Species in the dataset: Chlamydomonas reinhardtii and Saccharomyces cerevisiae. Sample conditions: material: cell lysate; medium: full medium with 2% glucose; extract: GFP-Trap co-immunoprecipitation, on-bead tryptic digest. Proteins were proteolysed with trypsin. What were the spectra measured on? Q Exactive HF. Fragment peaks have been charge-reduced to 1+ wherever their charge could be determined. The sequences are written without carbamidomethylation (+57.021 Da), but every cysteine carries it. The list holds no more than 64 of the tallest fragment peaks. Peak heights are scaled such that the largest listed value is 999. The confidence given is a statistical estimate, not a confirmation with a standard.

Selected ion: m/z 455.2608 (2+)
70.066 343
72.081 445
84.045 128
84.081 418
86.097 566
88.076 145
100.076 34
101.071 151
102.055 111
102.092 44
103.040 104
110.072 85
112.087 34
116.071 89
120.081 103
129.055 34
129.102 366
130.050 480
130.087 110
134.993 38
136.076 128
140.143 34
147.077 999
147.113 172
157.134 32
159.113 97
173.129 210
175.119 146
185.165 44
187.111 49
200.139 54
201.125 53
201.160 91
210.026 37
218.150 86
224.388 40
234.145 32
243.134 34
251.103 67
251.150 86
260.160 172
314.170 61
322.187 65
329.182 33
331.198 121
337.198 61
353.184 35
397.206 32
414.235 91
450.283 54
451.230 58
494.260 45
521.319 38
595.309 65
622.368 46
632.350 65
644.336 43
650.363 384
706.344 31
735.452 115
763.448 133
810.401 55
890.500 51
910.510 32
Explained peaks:
147.077	y1 +Q
260.160	y2 +I
200.139	b2 +KA
337.198	b3 +H
450.283	b4 +L
521.319	b5 +A
650.363	b6 +E
763.448	b7 +I
130.050	y1-NH3
243.134	y2-NH3
632.350	b6-H2O
622.368	a6
735.452	a7
314.170	int(LAE)
322.187	int(AHL)
451.230	int(HLAE)
84.045	imm(E-H2O)
84.081	imm(K-NH3)
86.097	imm(L/I)
101.071	imm(Q)
102.055	imm(E)
110.072	imm(H)
Interpretation: KAHLAEIQ - confident
Modifications: none | Theoretical neutral mass: 908.5080 Da | Precursor mass error: -1.0 ppm | Intensity explained: 52% | Species: Saccharomyces cerevisiae | Observed mass: 908.507 Da | Order taken from the database: K1-A2